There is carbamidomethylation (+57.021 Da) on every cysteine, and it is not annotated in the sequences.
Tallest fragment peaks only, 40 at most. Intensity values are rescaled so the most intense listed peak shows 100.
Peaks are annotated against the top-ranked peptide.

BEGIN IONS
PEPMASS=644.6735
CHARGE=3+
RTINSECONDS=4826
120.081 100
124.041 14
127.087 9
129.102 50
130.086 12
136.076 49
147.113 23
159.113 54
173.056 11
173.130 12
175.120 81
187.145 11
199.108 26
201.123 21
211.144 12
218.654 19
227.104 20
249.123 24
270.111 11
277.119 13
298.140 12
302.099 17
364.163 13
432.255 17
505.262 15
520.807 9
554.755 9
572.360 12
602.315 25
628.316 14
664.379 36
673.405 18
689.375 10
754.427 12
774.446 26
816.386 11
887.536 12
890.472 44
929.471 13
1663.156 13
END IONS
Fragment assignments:
* 175.120 = y1 +R
* 664.379 = y6
* 890.472 = y8 +PE
* 816.386 = b7
* 929.471 = b8 +I
* 298.140 = b3-NH3
* 120.081 = F immonium
Hits:
#1 KGEKEEDILPEAFATVR (confidence 90%)
PTMs: none; Molecular formula: C85H138N22O29; Calculated mass: 1931.0000 Da; Mass error: -0.7 ppm; Matched intensity: 33%; Bonds covered: 5 of 16; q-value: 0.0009; Protein match: Protein translocase subunit SecA (secA, B4F102); Neutral mass: 1930.999 Da; Order not shown by the fragments: K1-D7, P10-E11, A12-V16

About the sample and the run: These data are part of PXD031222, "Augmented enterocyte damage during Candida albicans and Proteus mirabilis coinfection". Species in the dataset: Candida albicans and Proteus mirabilis HI4320. Proteolysis was carried out with trypsin. Run on Q Exactive HF.